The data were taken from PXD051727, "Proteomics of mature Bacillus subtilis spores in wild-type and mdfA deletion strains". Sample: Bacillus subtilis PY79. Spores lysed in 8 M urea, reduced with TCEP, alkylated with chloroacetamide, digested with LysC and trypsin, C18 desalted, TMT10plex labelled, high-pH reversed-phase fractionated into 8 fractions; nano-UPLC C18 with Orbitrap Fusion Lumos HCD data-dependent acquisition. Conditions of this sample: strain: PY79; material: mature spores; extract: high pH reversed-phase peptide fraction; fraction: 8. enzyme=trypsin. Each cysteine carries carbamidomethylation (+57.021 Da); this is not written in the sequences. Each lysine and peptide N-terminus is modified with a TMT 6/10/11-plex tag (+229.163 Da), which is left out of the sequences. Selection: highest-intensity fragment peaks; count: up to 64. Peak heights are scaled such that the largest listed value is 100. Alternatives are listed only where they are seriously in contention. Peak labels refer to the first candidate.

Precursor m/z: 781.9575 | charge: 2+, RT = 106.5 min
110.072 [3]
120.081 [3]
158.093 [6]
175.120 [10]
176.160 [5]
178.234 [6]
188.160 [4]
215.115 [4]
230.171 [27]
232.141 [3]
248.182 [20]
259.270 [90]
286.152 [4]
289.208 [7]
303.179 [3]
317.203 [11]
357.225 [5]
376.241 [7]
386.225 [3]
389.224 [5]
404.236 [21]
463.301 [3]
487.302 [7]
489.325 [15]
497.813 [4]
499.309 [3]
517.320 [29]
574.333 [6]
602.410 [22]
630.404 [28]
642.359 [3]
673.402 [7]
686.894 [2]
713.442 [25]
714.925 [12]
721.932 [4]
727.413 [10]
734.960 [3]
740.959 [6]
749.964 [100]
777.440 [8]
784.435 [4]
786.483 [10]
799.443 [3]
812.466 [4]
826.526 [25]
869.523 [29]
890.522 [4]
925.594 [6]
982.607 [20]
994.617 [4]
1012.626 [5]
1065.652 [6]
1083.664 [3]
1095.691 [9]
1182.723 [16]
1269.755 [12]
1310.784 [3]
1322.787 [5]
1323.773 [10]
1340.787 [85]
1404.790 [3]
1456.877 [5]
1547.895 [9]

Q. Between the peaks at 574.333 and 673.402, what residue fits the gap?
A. The gap equals 99.069 and corresponds to valine (V), which has a residue mass of 99.068.

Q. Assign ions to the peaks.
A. y_1 +R = 175.120, y_2 +G = 232.141, y_3 +A = 303.179, y_5 +AL = 487.302, y_6 +S = 574.333, y_7 +V = 673.402, y_8 +L = 786.483, b_1 +S = 317.203, b_2 +S = 404.236, b_3 +L = 517.320, b_4 +I = 630.404, b_5 +M[Oxidation] = 777.440, b_6 +L = 890.522, y_1-NH3 = 158.093, y_2-NH3 = 215.115, y_3-NH3 = 286.152, y_9-CH4SO = 869.523, y_10-CH4SO = 982.607, y_11-CH4SO = 1095.691, y_12-CH4SO = 1182.723, b_2-H2O = 386.225, b_3-H2O = 499.309, b_5-CH4SO = 713.442, b_6-CH4SO = 826.526, b_7-CH4SO = 925.594, b_8-CH4SO = 1012.626, b_9-CH4SO = 1083.664, a_1 = 289.208, a_2 = 376.241, a_3 = 489.325, a_4 = 602.410, precursor-CH4SO++ = 749.964, cleaved tag = 230.171

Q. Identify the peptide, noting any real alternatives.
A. SSLIM[Oxidation]LVSALAGR
Match confidence: firm

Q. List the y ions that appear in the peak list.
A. y1, y2, y3, y5, y6, y7 and y8.